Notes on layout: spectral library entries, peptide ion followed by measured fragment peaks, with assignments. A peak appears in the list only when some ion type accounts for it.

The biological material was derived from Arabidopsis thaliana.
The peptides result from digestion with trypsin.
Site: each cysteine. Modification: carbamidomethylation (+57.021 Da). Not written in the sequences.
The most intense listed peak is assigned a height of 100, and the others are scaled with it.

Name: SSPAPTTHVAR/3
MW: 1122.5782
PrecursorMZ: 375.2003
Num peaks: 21
110.07 75 immonium H
141.10 100 int(PA-CO)
147.08 83 a2+
169.10 62 int(PA)
171.11 12 int(VA)
175.07 58 b2+
175.12 22 y1+
199.11 12 int(PT)
241.65 8 y4++
246.16 16 y2+
317.18 16 y9+++
342.69 9 y6++
345.23 34 y3+
382.21 10 y7-H2O++
391.22 98 y7++
426.74 19 y8++
482.28 26 y4+
583.33 31 y5+
684.39 42 y6+
781.43 54 y7+
852.47 9 y8+
Certainty: 0.99

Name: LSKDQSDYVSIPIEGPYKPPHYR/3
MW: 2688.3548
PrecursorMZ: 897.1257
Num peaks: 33
201.12 22 b2+
211.15 14 int(IP)
216.13 15 int(SK)
233.13 11 int(PY-CO)
261.12 15 int(PY)
340.18 10 int(PIE)
444.25 22 b4+
447.19 11 int(EGPY)
557.79 13 y9++
558.29 15 y9++ isotope
572.30 14 b5+
657.32 9 int(PIEGPY)
669.34 100 y5+
727.38 79 y12++
774.35 11 b7+
797.44 11 y6+
827.43 19 y14++
830.42 26 y21+++
859.43 11 y22+++
859.77 21 y22+++ isotope
876.97 13 y15++
937.43 13 b8+
958.51 14 y16++
1036.50 20 b9+
1057.56 20 y8+
1059.52 20 b19++
1105.51 19 b10-H2O+
1114.58 42 y9+
1123.54 20 b10+
1218.60 14 b11-H2O+
1236.60 32 b11+
1243.63 16 y10+
1453.75 84 y12+
Certainty: 0.99